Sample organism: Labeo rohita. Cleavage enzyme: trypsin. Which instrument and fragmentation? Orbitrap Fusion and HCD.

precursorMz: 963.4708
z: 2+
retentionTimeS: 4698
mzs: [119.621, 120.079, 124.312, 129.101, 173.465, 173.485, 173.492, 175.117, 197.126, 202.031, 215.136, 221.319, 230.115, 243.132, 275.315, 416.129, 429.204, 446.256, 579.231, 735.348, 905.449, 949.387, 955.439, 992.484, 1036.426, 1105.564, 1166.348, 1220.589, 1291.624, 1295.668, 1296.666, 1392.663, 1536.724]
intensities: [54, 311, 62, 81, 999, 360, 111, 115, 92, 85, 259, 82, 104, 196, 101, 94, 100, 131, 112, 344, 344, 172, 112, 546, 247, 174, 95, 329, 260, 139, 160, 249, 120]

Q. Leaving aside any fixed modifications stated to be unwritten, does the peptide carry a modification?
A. No, there is none to report.

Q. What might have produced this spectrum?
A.
1) EIFGSTADLSGISSDEGLK (0.99)

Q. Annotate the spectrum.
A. 120.079 is imm. F, 129.101 is y1-H2O+, 215.136 is a2+, 243.132 is b2+, 429.204 is b4-H2O+, 446.256 is y4+, 735.348 is y7+, 905.449 is y9+, 992.484 is y10+, 1105.564 is y11+, 1220.589 is y12+, 1291.624 is y13+, 1392.663 is y14+, 1536.724 is y16+

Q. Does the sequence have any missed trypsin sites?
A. None present.

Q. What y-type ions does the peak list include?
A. y4, y7, y9, y10, y11, y12, y13, y14 and y16.